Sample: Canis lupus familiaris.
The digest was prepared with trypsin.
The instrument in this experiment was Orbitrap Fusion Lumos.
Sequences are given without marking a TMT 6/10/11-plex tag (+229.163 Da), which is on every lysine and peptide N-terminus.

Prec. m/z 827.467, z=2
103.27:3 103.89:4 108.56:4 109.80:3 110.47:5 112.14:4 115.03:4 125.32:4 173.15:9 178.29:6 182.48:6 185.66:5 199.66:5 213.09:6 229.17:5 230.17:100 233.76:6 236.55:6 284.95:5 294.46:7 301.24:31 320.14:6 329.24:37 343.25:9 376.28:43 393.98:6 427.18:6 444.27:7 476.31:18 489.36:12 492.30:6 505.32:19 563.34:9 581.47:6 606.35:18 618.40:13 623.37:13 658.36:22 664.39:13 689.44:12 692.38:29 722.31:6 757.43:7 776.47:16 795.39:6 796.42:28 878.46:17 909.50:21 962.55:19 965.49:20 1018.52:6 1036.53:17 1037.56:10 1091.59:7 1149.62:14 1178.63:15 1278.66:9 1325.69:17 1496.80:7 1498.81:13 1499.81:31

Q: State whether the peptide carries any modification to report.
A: No, none.

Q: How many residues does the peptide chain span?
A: A total of 10 residues.

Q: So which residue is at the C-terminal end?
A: Lysine [K].

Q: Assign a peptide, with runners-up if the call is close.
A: VFSEWSAIEK (confident)

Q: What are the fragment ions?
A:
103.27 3 ?
103.89 4 ?
108.56 4 ?
109.80 3 ?
110.47 5 ?
112.14 4 ?
115.03 4 ?
125.32 4 ?
173.15 9 ?
178.29 6 ?
182.48 6 ?
185.66 5 ?
199.66 5 ?
213.09 6 ?
229.17 5 ?
230.17 100 tag ion
233.76 6 ?
236.55 6 ?
284.95 5 ?
294.46 7 ?
301.24 31 a1
320.14 6 ?
329.24 37 b1
343.25 9 ?
376.28 43 y1
393.98 6 ?
427.18 6 ?
444.27 7 ?
476.31 18 b2
489.36 12 ?
492.30 6 ?
505.32 19 y2
563.34 9 b3
581.47 6 ?
606.35 18 ?
618.40 13 y3
623.37 13 ?
658.36 22 ?
664.39 13 a4
689.44 12 y4
692.38 29 b4
722.31 6 ?
757.43 7 ?
776.47 16 y5
795.39 6 ?
796.42 28 ?
878.46 17 b5
909.50 21 ?
962.55 19 y6
965.49 20 b6
1018.52 6 b7-H2O
1036.53 17 b7
1037.56 10 ?
1091.59 7 y7
1149.62 14 b8
1178.63 15 y8
1278.66 9 b9
1325.69 17 y9
1496.80 7 ?
1498.81 13 ?
1499.81 31 ?

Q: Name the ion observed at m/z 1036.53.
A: The peak at m/z 1036.53 is assigned to b7, which represents the first 7 residues (VFSEWSA), charge 1+.

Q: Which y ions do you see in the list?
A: y1, y2, y3, y4, y5, y6, y7, y8 and y9.

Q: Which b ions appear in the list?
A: b1, b2, b3, b4, b5, b6, b7, b8 and b9.

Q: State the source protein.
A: Sorting nexin-4 (A0A8C0TT46), residues 419 to 428; number of other genes with the same peptide: 1.